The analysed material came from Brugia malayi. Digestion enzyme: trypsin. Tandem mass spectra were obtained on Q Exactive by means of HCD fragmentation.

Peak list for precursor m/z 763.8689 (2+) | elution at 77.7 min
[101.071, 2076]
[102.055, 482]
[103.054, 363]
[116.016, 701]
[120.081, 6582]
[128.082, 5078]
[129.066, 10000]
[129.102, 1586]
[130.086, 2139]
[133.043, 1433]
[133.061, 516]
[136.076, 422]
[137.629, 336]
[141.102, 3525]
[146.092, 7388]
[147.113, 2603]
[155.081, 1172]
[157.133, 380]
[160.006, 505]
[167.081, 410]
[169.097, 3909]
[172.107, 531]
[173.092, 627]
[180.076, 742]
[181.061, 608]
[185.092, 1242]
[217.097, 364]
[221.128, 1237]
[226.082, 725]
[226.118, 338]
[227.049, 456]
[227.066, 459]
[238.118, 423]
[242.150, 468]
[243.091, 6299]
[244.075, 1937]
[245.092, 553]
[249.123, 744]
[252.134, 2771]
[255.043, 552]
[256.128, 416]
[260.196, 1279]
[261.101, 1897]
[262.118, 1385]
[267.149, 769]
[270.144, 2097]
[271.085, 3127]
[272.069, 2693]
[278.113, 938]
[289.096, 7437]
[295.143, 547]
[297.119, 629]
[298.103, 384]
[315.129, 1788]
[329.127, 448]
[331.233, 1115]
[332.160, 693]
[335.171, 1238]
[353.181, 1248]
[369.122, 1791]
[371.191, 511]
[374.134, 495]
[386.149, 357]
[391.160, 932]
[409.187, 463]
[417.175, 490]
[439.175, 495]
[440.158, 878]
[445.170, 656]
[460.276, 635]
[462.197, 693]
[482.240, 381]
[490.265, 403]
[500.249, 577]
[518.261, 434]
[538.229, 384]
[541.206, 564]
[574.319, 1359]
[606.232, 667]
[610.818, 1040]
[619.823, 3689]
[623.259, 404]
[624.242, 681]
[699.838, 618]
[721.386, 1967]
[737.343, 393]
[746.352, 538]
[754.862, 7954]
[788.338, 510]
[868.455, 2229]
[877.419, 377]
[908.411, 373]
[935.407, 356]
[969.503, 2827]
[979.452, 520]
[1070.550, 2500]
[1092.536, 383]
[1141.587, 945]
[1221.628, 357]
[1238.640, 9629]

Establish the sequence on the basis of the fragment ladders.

At charge 2+, a precursor m/z of 763.8689 gives a neutral mass of 1525.723 Da.

y-ion ladder, read starting at the C-terminus, from H2O plus a proton (19.018):
y1 147.113: +128.095 = K
y2 260.196: +113.083 = L/I
y3 331.233: +71.037 = A
y4 460.276: +129.043 = E
y5 574.319: +114.043 = N
y6 721.386: +147.067 = F
y7 868.455: +147.069 = F
y8 969.503: +101.048 = T
y9 1070.550: +101.047 = T
y10 1141.587: +71.037 = A
y11 1238.640: +97.053 = P
Delta (MH+ - last y): 288.09 = perhaps C(+57.02) + Q (order unknown)

In the b series, reading runs from the N-terminus and begins at a proton (1.007):
b2 289.096: +288.089 = perhaps C(+57.02) + Q (order unknown)
b3 386.149: +97.053 = P

Sequence with mass gaps: [gap 288.089]PATTFFNEALK. L = Leu or Ile.

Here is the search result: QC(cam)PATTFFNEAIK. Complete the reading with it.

- QC(cam): calculated 288.089, observed 288.089
The peptide's calculated mass is 1525.724 Da.

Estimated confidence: high, 99%
Fragment assignments: {"a1": 101.071, "immonium E": 102.055, "immonium F": 120.081, "y1-H2O": 129.102, "y1-NH3": 130.086, "immonium C(cam)": 133.043, "internal PA-CO": 141.102, "y1": 147.113, "internal AT-H2O": 155.081, "internal PA": 169.097, "internal AT": 173.092, "internal TF-CO": 221.128, "internal TF": 249.123, "internal PAT-H2O": 252.134, "y2": 260.196, "a2": 261.101, "internal FN": 262.118, "internal FF-CO": 267.149, "internal PAT": 270.144, "b2-H2O": 271.085, "b2-NH3": 272.069, "b2": 289.096, "internal FF": 295.143, "internal NEA-H2O": 297.119, "internal NEA": 315.129, "internal C(cam)PA": 329.127, "y3": 331.233, "b3-NH3": 369.122, "internal PATT": 371.191, "b3": 386.149, "internal FNE": 391.160, "internal FFN": 409.187, "b4-H2O": 439.175, "b4-NH3": 440.158, "y4": 460.276, "internal FNEA": 462.197, "internal PATTF": 518.261, "internal FFNE": 538.229, "b5-NH3": 541.206, "y5": 574.319, "y11-H2O++": 610.818, "y11++": 619.823, "y12++": 699.838, "y6": 721.386, "p-H2O++": 754.862, "b7-H2O": 788.338, "y7": 868.455, "b8-H2O": 935.407, "y8": 969.503, "y9": 1070.550, "y10": 1141.587, "y11": 1238.640}